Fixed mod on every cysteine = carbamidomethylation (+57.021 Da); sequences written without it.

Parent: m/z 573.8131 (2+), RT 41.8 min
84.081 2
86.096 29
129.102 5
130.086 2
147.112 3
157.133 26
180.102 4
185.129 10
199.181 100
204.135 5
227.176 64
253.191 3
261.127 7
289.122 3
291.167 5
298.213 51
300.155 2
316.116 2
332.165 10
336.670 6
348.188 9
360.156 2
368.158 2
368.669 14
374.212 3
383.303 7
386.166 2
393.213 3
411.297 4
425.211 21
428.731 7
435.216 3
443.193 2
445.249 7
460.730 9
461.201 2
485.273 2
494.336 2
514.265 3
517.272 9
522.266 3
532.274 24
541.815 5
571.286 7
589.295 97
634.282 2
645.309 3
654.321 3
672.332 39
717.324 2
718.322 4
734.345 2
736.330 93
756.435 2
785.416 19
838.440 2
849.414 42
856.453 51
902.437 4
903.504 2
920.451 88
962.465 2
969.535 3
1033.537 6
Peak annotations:
imm(K-NH3) 84.081
imm(L/I) 86.096
y1-H2O 129.102
y1-NH3 130.086
y1 147.112
int(LA-CO) 157.133
int(LA) 185.129
a2 199.181
y2 204.135
b2 227.176
int(IM(+15.99)) 261.127
y3 291.167
b3 298.213
int(AIM(+15.99)) 332.165
y8-CH4SO^2 336.670
y4 348.188
y8-NH3^2 360.156
y8^2 368.669
a4 383.303
int(PSGSG) 386.166
y9-CH4SO^2 393.213
b4 411.297
y9^2 425.211
y10-CH4SO^2 428.731
y5 435.216
int(LAIM(+15.99)) 445.249
y10^2 460.730
y11-CH4SO^2 485.273
b5-CH4SO 494.336
y6-H2O 514.265
y11^2 517.272
y6 532.274
parent-CH4SO^2 541.815
y7-H2O 571.286
y7 589.295
y8-CH4SO 672.332
y8-H2O 718.322
y8 736.330
y9-CH4SO 785.416
y9 849.414
b9 856.453
y10-H2O 902.437
y10 920.451
y11-CH4SO 969.535
y11 1033.537
Best match: LLAIM(+15.99)GPSGSGK - very strong
Modifications: oxidation on M5
Molecular formula: C49H87N13O16S
Calculated monoisotopic mass: 1145.6114 Da
Error: +0.2 ppm
Share of listed intensity explained: 95%
Backbone bonds with an ion: 11 of 11
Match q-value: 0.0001
Neutral mass: 1145.612 Da

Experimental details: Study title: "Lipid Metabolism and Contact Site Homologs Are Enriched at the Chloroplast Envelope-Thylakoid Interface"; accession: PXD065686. Sampled organism(s): Lathyrus oleraceus. Experimental condition: material: chloroplast membrane fraction; extract: sucrose gradient membrane fraction, in-gel tryptic digest. Proteins were digested with trypsin. Measured on Orbitrap Eclipse.